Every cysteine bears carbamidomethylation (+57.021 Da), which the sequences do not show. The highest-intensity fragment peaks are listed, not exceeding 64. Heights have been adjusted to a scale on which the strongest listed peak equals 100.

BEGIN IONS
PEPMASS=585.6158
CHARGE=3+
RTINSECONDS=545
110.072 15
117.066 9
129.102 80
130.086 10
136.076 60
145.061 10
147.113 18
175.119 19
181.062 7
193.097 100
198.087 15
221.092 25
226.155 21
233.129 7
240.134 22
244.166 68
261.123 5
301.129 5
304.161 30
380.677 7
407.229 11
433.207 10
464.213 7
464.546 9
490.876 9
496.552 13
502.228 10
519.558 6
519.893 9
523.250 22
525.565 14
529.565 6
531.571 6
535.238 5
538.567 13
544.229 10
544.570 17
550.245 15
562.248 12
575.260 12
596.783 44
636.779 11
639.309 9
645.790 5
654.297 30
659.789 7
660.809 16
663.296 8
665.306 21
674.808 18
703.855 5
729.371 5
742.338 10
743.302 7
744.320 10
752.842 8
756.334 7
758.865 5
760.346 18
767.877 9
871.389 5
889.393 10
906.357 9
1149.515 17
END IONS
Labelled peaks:
147.113 y1 +K
244.166 y2 +P
407.229 y3 +Y
729.371 y6 +NAH
889.393 y7 +C
1149.515 y9 +PY
575.260 y9(2+)
639.309 y10(2+) +K
767.877 y12(2+) +EK
221.092 b2 +GY
674.808 b11(2+)
756.334 b12(2+) +Y
129.102 y1-H2O
130.086 y1-NH3
226.155 y2-H2O
562.248 b9-NH3(2+)
193.097 a2
110.072 imm. H
136.076 imm. Y
Shortlist:
  GYEKKPYCNAHYPK | near certain
Calculated mass: 1753.8246 Da
Precursor mass error: +0.5 ppm
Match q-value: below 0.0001
Order not shown by the fragments: G1-Y2, E3-K4, P6-Y7, N9-H11

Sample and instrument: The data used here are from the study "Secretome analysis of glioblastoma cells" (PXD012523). Organism: Homo sapiens. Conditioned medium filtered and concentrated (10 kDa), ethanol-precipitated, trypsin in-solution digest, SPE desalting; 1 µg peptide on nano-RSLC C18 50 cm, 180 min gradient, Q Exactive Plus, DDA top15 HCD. Sample details: strain: LN308 glioblastoma cell line; material: conditioned medium (secretome); medium: serum-free DMEM; extract: ethanol-precipitated proteins, tryptic digest. The protease used was trypsin. Fragmentation = HCD.